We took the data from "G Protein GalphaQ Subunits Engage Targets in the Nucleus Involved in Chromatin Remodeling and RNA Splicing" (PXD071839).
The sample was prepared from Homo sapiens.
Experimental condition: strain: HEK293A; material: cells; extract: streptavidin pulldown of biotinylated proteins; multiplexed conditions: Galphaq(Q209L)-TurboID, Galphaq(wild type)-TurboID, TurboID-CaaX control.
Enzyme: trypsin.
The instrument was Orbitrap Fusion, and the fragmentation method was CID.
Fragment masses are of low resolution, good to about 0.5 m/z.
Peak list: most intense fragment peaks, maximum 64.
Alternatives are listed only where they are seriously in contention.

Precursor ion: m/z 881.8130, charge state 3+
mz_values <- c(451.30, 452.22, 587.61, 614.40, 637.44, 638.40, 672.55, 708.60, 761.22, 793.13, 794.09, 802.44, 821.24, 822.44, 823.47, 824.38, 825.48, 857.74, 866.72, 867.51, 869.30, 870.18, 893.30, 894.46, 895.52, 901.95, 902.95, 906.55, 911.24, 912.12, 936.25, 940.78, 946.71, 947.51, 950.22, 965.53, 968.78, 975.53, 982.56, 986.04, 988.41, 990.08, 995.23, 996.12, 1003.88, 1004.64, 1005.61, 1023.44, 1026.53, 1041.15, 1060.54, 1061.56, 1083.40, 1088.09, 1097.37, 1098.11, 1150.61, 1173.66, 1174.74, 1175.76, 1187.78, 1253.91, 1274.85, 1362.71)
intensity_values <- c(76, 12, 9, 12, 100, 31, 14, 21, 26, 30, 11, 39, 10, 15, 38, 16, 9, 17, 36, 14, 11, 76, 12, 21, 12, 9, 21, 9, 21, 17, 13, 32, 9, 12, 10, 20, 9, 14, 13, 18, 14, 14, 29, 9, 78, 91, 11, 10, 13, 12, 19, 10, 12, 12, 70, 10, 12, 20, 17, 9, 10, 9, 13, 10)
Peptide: [TMTpro]-INTQWLLTSGTTEAN[Deamidated]AWK[TMTpro] (0.85); else [TMTpro]-IN[Deamidated]TQWLLTSGTTEANAWK[TMTpro] (0.05)
The site of the modification is ambiguous.
PTMs: a TMTpro tag on the N-terminus, deamidation on N15 and a TMTpro tag on K18; Theoretical neutral mass: 2642.4201 Da; Bonds covered: 10 of 17; Species: Streptomyces avidinii; Measured neutral mass: 2642.417 Da; Order not shown by the fragments: I1-W5, S9-T12
Matched peaks, taking the likeliest candidate: 451.30 [y1], 452.22 [y1 iso1], 637.44 [y2], 638.40 [y2 iso1], 672.55 [b9-18^2], 823.47 [y4], 824.38 [y4 iso1], 866.72 [b13-18^2], 894.46 [y5], 895.52 [y5 iso1], 901.95 [b14-18^2], 911.24 [b14^2], 947.51 [b5], 968.78 [b15^2], 1003.88 [b16^2], 1023.44 [y6], 1060.54 [b6], 1061.56 [b6 iso1], 1088.09 [b17-18^2], 1097.37 [b17^2], 1173.66 [b7], 1174.74 [b7 iso1], 1274.85 [b8]